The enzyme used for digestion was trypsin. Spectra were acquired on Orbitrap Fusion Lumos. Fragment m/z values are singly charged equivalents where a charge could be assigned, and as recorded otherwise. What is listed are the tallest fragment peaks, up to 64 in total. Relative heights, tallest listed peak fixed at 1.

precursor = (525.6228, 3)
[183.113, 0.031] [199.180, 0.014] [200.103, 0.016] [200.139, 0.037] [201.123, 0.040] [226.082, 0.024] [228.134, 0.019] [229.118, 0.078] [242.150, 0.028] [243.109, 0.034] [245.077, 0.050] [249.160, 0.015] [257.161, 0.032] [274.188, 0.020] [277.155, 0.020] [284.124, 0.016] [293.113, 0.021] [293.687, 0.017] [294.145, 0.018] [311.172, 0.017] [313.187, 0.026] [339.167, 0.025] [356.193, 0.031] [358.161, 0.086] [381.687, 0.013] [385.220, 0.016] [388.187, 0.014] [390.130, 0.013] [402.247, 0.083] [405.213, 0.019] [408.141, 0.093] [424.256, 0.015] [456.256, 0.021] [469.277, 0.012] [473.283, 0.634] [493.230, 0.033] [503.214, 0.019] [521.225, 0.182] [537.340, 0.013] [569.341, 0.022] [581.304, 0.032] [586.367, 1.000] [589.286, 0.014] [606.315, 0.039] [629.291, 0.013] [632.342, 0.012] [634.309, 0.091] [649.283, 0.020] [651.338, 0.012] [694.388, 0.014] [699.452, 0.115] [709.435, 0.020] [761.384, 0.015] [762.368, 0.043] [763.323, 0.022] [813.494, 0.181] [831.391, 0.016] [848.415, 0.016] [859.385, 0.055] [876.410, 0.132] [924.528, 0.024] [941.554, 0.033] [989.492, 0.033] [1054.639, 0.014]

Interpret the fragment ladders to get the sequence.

Precursor neutral mass is 1573.847 Da (m/z 525.6228, charge state 3+).

Series: y; read from: C-terminus; start: water plus a proton (19.018):
y2 274.188: +255.170 = a mass that would fit R + V
y3 402.247: +128.059 = Q
y4 473.283: +71.036 = A
y5 586.367: +113.084 = L/I
y6 699.452: +113.085 = L/I
y7 813.494: +114.042 = N
y8 941.554: +128.060 = Q
y9 1054.639: +113.085 = L/I
Gap between the last y ion and the whole peptide (MH+): 520.21 = an unassigned stretch

Take a proton (1.007) as the start and read the b series from the N-terminus:
b2 229.118: +228.111 = a mass that would fit D + L/I, or E + V, or M + P
b3 358.161: +129.043 = E
b4 521.225: +163.064 = Y
b5 634.309: +113.084 = L/I
b6 762.368: +128.059 = Q
b7 876.410: +114.042 = N
b8 989.492: +113.082 = L/I

From these steps alone: [gap 228.111]EYLQNLLAQ[gap 255.170]. L is written for L/I.

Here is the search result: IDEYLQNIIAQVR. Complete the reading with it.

228.111 = ID (calculated 228.111)
255.170 = VR (calculated 255.170)
Peptide mass: 1573.846 Da (calculated).

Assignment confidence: 0.99
Peak assignments: y2 at 274.188 | y3 at 402.247 | y4 at 473.283 | y5 at 586.367 | y5²⁺ at 293.687 | y6 at 699.452 | y7 at 813.494 | y8 at 941.554 | y9 at 1054.639 | b2 at 229.118 | b3 at 358.161 | b4 at 521.225 | b5 at 634.309 | b6 at 762.368 | b7 at 876.410 | b8 at 989.492 | y2-NH3 at 257.161 | y3-NH3 at 385.220 | y4-NH3 at 456.256 | y5-NH3 at 569.341 | y8-NH3 at 924.528 | b4-H2O at 503.214 | b7-NH3 at 859.385 | a2 at 201.123 | a4 at 493.230 | a5 at 606.315 | a7 at 848.415 | int(AQ) at 200.103 | int(NI-CO) at 200.139 | int(NI) at 228.134 | int(LQ) at 242.150 | int(QN) at 243.109 | int(DE) at 245.077 | int(YL-CO) at 249.160 | int(YL) at 277.155 | int(EY) at 293.113 | int(IAQ) at 313.187 | int(LQN) at 356.193 | int(DEY-H2O) at 390.130 | int(YLQ) at 405.213 | int(DEY) at 408.141 | int(LQNI) at 469.277